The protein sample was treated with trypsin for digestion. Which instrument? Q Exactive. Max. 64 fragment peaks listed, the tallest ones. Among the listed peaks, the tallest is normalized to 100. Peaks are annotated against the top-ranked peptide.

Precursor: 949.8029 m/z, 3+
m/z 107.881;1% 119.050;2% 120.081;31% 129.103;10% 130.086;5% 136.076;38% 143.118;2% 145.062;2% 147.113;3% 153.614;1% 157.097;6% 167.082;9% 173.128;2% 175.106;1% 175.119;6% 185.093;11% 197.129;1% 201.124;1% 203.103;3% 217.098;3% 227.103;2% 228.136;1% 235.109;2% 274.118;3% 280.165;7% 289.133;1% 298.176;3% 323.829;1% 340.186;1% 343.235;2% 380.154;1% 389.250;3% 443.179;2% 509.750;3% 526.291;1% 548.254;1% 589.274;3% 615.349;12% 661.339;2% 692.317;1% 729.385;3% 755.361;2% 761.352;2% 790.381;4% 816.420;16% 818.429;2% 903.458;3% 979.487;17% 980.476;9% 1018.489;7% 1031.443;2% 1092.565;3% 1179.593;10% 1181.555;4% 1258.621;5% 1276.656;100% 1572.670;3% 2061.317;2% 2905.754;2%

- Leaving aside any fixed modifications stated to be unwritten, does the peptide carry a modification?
  Yes, it is modified: carbamidomethylation on C4.

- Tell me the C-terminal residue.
  R (arginine).

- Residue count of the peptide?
  It has 25 residues.

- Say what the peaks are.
  m/z 175.119: y1
m/z 389.250: y3
m/z 615.349: y5
m/z 729.385: y6
m/z 816.420: y7
m/z 979.487: y8
m/z 1092.565: y9
m/z 1179.593: y10
m/z 1276.656: y11
m/z 203.103: b2
m/z 548.254: b5
m/z 661.339: b6
m/z 790.381: b7
m/z 903.458: b8
m/z 1018.489: b9
m/z 509.750: b9²⁺
m/z 1181.555: b10
m/z 1258.621: y11-H2O
m/z 185.093: b2-H2O
m/z 175.106: a2
m/z 129.103: int. GV-CO
m/z 145.062: int. SG
m/z 157.097: int. GV
m/z 173.128: int. SL-CO
m/z 197.129: int. VP
m/z 201.124: int. SL
m/z 217.098: int. FS-H2O
m/z 227.103: int. PE
m/z 235.109: int. FS
m/z 280.165: int. PSL-H2O
m/z 289.133: int. C(cam)K
m/z 298.176: int. PSL
m/z 340.186: int. PEL
m/z 120.081: imm. F
m/z 136.076: imm. Y

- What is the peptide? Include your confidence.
  TTGC(cam)KIEIDYFSGVPSLYSNPELTR
Confidence: very high